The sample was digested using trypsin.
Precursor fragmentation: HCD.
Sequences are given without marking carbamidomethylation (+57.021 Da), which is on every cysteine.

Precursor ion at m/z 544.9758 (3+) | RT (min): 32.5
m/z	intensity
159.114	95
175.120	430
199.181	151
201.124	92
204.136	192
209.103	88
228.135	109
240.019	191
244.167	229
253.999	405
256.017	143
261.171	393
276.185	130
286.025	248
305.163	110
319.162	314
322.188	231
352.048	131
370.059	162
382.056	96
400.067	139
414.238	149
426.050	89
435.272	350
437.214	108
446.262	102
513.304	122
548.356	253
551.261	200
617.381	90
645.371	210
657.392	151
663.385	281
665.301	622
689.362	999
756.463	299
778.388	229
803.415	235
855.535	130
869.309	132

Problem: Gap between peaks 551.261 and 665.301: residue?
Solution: The distance between the peaks is 114.040, which fits the residue mass of asparagine (N), 114.043.

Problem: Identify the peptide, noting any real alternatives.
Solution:
1) HADLNNLVVSINVPK, 99%

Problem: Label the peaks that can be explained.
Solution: b2 = 209.103 | y2 = 244.167 | int(VSIN) = 414.238 | b4 = 437.214 | b5 = 551.261 | y6 = 657.392 | b6 = 665.301 | y7 = 756.463 | b7 = 778.388 | y8 = 855.535